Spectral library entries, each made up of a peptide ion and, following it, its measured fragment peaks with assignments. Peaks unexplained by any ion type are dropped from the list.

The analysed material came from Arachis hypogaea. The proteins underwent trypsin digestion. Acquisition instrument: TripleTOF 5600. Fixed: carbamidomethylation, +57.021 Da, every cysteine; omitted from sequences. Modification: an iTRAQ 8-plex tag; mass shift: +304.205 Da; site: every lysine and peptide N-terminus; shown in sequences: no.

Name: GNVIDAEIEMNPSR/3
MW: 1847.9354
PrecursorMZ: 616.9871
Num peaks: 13
175.120 50 y1+
305.214 31 intact tag
359.202 21 y3+
456.224 15 y4-NH3+
476.279 61 b2+
575.343 100 b3+
604.288 38 y5+
688.423 29 b4+
733.344 30 y6+
785.438 19 b5-H2O+
874.509 16 b6+
1003.537 21 b7+
1161.536 27 y10+
Match probability: 99%

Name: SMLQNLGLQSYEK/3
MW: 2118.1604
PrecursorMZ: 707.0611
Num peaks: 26
101.072 8 imm. Q
136.076 33 imm. Y
228.135 12 internal-NL
242.149 13 internal-LQ
243.110 9 internal-QN
305.211 26 intact tag
392.243 48 b1+
451.315 69 y1+
495.288 17 a2+
505.271 25 b2-H2O+
523.288 88 b2+
562.341 8 y2-H2O+
580.359 52 y2+
608.373 17 a3+
636.367 88 b3+
743.427 39 y3+
764.431 83 b4+
830.458 52 y4+
878.472 100 b5+
940.508 9 y5-H2O+
941.478 9 y5-NH3+
958.506 9 y5+
991.555 36 b6+
1048.569 54 b7+
1128.627 11 y7+
1161.655 12 b8+
Match probability: 99%

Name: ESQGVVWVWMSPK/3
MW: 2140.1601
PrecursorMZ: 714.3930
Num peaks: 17
159.092 100 imm. W
442.248 6 internal-GVVW
451.314 51 y1+
521.288 13 b2+
548.372 42 y2+
617.391 9 y3-H2O+
635.400 27 y3+
649.346 10 b3+
706.367 35 b4+
766.446 16 y4+
777.442 19 a5+
805.435 34 b5+
904.508 66 b6+
952.522 11 y5+
1062.596 7 a7+
1090.589 20 b7+
1189.667 14 b8+
Match probability: 99%

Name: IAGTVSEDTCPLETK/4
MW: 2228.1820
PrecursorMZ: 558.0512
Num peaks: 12
102.054 10 imm. E
133.042 12 imm. C(cam)
305.210 32 intact tag
418.294 36 b1+
451.318 100 y1+
489.331 17 b2+
546.357 18 b3+
552.362 35 y2+
629.400 25 b4-H2O+
647.393 19 b4+
681.398 15 y3+
891.544 22 y5+
Match probability: 99%

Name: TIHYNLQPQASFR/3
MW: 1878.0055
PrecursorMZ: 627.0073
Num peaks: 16
110.072 100 imm. H
136.075 49 imm. Y
158.092 12 y1-NH3+
175.119 49 y1+
328.703 26 b3++
406.259 51 b1+
491.351 12 a2+
501.328 19 b2-H2O+
519.338 67 b2+
656.411 19 b3+
705.364 80 y6+
816.404 11 y7-NH3+
819.468 12 b4+
833.413 12 y7+
933.504 34 b5+
1046.584 10 b6+
Match probability: 99%